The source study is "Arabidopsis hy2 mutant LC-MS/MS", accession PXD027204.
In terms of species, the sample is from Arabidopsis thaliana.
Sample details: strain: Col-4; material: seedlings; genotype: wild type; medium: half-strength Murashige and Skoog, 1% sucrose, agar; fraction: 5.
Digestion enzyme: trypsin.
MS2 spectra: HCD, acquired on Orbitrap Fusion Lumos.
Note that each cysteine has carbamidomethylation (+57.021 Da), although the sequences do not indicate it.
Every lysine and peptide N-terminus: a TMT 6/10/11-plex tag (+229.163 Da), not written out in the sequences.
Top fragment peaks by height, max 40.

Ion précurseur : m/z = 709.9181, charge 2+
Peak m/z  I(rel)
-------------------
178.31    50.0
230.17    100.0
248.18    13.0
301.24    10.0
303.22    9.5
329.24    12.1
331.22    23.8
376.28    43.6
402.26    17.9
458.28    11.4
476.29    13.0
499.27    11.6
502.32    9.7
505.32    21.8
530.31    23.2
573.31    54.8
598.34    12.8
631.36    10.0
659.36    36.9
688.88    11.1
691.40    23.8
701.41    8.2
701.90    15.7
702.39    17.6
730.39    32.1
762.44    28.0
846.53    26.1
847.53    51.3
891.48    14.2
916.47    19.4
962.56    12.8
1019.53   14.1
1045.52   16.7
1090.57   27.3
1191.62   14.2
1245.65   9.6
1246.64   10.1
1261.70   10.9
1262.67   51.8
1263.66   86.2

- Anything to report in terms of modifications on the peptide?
  Negative.

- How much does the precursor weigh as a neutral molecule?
  Using (m/z − 1.00728) × 2, the mass is 1417.822 Da.

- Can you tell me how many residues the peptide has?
  9 amino acid residues.

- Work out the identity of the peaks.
  376.28 y1+ +K | 846.53 y6+ | 329.24 b1+ +V | 458.28 b2+ +E | 573.31 b3+ +D | 301.24 a1+ | 701.41 parent-NH3++ | 230.17 tag ion

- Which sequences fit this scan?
  1. VEDALNATK, near certain, 98%
Apparently also in the isolation window: TAQEAWEK [z=2] - 402.26 b2+ | 505.32 y2+ | 530.31 b3+ | 659.36 b4+ | 691.40 y3+ | 730.39 b5+ | 762.44 y4+ | 891.48 y5+ | 916.47 b6+ | 1019.53 y6+ | 1045.52 b7+ | 1090.57 y7+